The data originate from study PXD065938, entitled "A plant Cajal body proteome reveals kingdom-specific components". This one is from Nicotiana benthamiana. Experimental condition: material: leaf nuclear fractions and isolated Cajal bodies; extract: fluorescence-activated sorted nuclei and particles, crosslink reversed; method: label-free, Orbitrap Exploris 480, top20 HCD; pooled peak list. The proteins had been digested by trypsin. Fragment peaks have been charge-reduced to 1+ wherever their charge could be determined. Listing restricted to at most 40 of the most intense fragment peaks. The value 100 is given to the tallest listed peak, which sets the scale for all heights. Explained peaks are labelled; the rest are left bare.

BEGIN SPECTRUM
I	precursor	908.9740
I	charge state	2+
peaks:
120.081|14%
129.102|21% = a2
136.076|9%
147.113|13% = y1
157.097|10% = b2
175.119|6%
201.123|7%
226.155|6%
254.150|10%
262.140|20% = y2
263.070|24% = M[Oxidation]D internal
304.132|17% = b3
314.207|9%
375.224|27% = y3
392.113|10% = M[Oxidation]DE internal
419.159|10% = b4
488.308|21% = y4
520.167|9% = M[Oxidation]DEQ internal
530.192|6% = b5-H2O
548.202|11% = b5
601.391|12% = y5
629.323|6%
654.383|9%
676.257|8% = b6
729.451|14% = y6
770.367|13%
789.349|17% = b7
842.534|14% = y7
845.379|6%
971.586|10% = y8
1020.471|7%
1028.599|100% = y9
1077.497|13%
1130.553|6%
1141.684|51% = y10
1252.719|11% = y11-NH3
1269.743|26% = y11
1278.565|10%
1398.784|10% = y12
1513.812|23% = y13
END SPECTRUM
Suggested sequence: GVM[Oxidation]DEQLGEIQLLLDK
Match probability: 99%
Modified residues: oxidation on M3; Calculated mass: 1815.9288 Da; Precursor mass error: +2.5 ppm; Share of listed intensity explained: 79%; Bond coverage: 14 of 15